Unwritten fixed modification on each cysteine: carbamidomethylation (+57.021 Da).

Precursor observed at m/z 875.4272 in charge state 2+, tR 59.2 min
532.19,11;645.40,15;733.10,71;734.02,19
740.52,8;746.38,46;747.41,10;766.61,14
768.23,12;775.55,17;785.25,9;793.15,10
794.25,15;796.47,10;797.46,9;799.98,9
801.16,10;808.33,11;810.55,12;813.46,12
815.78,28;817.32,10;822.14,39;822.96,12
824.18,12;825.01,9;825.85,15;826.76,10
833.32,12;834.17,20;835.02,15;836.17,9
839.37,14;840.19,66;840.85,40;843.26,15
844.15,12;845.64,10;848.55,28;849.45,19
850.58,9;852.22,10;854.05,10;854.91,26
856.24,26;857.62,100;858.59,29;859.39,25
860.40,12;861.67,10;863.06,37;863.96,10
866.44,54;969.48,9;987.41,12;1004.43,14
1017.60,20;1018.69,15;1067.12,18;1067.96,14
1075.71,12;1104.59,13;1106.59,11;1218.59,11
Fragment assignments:
y5	645.40
y6	746.38
y9	1017.60
y10	1104.59
y14^2+	775.55
b7	733.10
b10	1004.43
b10-NH3	987.41
b5 or y4	532.19
y11 or b12	1218.59
precursor-H2O^2+	866.44
b7 isotope	734.02
y6 isotope	747.41
y9 isotope	1018.69
Rank 1: SLDTDNSGTITLDELR (0.99)
Modifications: none | Formula: C71H120N20O31 | Mass error: -1.7 ppm | Share of listed intensity explained: 27% | Order not fixed by the main ion series: S1-L2, D3-N6, G8-I10, L12-R16

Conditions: The digesting enzyme was trypsin. MS/MS fragmentation: CID. Fragment m/z values are accurate only to about 0.5.